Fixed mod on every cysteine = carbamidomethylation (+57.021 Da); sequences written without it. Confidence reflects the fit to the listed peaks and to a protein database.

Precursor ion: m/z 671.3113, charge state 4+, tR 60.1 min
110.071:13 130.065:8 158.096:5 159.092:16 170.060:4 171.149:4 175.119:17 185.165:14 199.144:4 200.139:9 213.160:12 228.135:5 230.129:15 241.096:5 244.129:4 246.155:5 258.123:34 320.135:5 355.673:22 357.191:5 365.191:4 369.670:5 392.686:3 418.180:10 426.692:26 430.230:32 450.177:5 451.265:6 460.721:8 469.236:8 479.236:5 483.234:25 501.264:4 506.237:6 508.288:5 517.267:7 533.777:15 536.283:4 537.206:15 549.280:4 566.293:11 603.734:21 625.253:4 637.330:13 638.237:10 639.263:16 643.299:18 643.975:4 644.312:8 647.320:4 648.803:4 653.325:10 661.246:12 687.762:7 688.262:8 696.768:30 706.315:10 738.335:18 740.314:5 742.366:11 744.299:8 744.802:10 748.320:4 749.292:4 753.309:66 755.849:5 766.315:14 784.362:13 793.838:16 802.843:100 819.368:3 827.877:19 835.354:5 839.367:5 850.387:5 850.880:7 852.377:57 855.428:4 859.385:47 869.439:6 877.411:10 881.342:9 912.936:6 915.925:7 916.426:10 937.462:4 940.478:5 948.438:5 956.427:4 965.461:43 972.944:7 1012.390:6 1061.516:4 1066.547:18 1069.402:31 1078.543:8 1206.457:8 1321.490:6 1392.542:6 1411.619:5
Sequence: NLHNCVNIIVLADHGMDQTSCDR - 0.99
Chemical formula: C108H176N36O38S3
Calculated mass: 2681.2108 Da
Mass error: +2.0 ppm
Neutral mass: 2681.216 Da
Ion assignments: 802.843 y14²⁺, 753.309 y13²⁺, 852.377 b7, 859.385 y15²⁺, 965.461 b8, 1069.402 y9, 696.768 y12²⁺, 426.692 b7²⁺, 483.234 b8²⁺, 603.734 y10²⁺, 738.335 b6, 175.119 y1, 639.263 b5, 793.838 y14-H2O²⁺, 537.206 y4, 185.165 internal IV-CO, 766.315 y6, 110.071 imm(H), 661.246 y11²⁺, 213.160 internal IV, 916.426 y16²⁺ 13C, 744.802 y13-NH3²⁺, 418.180 b7-NH3²⁺, 200.139 a2, 881.342 y7, 688.262 y12-H2O²⁺ 13C, 1206.457 y10, 1078.543 b9, 744.299 y13-H2O²⁺, 850.880 y15-NH3²⁺, 915.925 y16²⁺, 972.944 y17²⁺, 687.762 y12-H2O²⁺, 1012.390 y8, 1321.490 y11, 948.438 b8-NH3, 228.135 b2, 479.236 b4, 850.387 y15-H2O²⁺, 320.135 b5²⁺, 369.670 b6²⁺, 835.354 b7-NH3, 450.177 y3, 749.292 y6-NH3, 365.191 b3, 937.462 a8, 1061.516 b9-NH3

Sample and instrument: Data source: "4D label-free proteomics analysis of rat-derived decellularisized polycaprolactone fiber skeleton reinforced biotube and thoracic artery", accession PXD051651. The sample was sourced from Rattus norvegicus. Sample conditions: material: decellularized polycaprolactone fiber reinforced biotube. Cleavage enzyme: trypsin. Spectra were recorded on Orbitrap Fusion using HCD fragmentation.